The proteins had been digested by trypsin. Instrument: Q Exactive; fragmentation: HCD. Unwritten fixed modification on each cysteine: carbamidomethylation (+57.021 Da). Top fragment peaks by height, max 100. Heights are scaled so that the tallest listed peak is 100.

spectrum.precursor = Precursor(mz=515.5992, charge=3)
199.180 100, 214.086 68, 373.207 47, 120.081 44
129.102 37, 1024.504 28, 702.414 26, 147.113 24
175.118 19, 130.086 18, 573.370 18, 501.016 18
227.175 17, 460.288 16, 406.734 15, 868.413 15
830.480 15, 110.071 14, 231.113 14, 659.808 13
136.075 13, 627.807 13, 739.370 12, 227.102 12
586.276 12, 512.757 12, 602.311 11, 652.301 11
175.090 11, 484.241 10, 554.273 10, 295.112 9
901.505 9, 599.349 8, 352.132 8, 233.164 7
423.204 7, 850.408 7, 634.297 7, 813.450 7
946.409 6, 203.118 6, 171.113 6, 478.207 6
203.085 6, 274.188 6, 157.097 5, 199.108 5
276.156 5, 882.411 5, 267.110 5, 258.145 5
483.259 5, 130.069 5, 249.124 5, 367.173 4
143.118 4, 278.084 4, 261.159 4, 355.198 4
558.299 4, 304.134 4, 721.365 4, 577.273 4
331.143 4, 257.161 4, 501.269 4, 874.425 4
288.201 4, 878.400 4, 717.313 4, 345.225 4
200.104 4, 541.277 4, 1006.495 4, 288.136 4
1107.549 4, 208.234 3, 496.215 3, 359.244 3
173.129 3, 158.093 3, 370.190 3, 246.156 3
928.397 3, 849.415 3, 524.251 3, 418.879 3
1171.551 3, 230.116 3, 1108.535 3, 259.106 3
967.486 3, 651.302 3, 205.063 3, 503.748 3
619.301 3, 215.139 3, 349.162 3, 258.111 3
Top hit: LIFM[Oxidation]GVEHTQPEK
How sure: confident
Also possible: none found
Formula: C69H109N17O21S; Theoretical neutral mass: 1543.7705 Da; Backbone bonds with an ion: 11 of 12; Neutral mass: 1543.776 Da; Stretches of unproven order: none
What each peak is: 110.071 -> H immonium, 120.081 -> F immonium, 129.102 -> y(1)-H2O+, 130.069 -> y(2)-NH3++, 130.086 -> y(1)-NH3+, 147.113 -> y(1)+, 157.097 -> internal GV, 199.108 -> internal PE-CO, 199.180 -> a(2)+, 205.063 -> internal M[Oxidation]G, 227.102 -> internal PE, 227.175 -> b(2)+, 233.164 -> internal IF-CO, 258.145 -> y(2)-H2O+, 261.159 -> internal IF, 267.110 -> internal EH, 276.156 -> y(2)+, 295.112 -> internal FM[Oxidation], 304.134 -> internal M[Oxidation]GV, 349.162 -> internal HTQ-H2O, 352.132 -> internal FM[Oxidation]G, 355.198 -> y(3)-H2O+, 367.173 -> internal HTQ, 370.190 -> y(6)++, 373.207 -> y(3)+, 483.259 -> y(4)-H2O+, 484.241 -> y(8)++, 496.215 -> internal EHTQ, 501.269 -> y(4)+, 503.748 -> y(9)-H2O++, 512.757 -> y(9)++, 554.273 -> y(10)-CH4SO++, 577.273 -> y(10)-H2O++, 586.276 -> y(10)++, 602.311 -> y(5)+, 627.807 -> y(11)-CH4SO++, 651.302 -> y(11)-NH3++, 659.808 -> y(11)++, 721.365 -> y(6)-H2O+, 739.370 -> y(6)+, 850.408 -> y(7)-H2O+, 868.413 -> y(7)+, 967.486 -> y(8)+, 1006.495 -> y(9)-H2O+, 1024.504 -> y(9)+, 1107.549 -> y(10)-CH4SO+, 1171.551 -> y(10)+